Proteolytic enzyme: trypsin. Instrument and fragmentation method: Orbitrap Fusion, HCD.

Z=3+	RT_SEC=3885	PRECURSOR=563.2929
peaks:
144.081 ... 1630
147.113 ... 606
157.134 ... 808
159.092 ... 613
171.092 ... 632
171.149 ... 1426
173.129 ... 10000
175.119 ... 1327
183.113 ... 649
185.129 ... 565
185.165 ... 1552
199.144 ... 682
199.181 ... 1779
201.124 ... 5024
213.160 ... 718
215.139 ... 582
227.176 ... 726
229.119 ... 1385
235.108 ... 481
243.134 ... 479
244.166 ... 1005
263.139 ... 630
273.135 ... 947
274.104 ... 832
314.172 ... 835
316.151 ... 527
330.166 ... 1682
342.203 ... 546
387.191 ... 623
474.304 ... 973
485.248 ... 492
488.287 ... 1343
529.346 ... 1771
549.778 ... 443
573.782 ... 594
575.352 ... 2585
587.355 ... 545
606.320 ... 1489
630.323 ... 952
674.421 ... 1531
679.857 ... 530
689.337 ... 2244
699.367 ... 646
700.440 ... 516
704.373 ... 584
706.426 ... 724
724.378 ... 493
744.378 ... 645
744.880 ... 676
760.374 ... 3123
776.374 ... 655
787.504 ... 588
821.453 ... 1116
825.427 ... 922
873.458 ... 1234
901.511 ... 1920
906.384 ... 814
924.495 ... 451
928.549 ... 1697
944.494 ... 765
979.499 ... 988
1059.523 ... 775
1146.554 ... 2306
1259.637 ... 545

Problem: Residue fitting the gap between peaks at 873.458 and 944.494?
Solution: The spacing of 71.036 matches alanine (A), whose residue mass is 71.037.

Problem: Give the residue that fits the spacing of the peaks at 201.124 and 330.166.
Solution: Spacing 129.042 -> glutamate (E), residue mass 129.043.

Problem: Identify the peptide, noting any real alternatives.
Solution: SLEVISDALAGFNHSK
Probability correct: 99%

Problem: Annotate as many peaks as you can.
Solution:
- a2, 173.129
- b2, 201.124
- y7, 760.374
- y11, 1146.554
- y6, 689.337
- b3, 330.166
- internal VI-CO, 185.165
- internal EV, 229.119
- y8, 873.458
- y12++, 630.323
- internal SDA, 274.104
- internal AL-CO, 157.134
- y10, 1059.523
- y9, 944.494
- internal VI, 213.160
- b2-H2O, 183.113
- b7, 744.378
- internal ISDA, 387.191
- y1, 147.113
- y11++, 573.782
- internal LE-CO, 215.139
- internal AL, 185.129
- internal LEV, 342.203
- y12, 1259.637
- y13++, 679.857
- internal ISD, 316.151
- y4, 485.248
- internal LE, 243.134

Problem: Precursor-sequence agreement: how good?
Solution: With a calculated m/z of 563.2932, the error comes to -0.5 ppm.

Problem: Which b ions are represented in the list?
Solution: b2, b3 and b7.

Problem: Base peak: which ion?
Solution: Peak m/z 173.129 -> a2: the first 2 residues (SL), charge 1+, minus CO.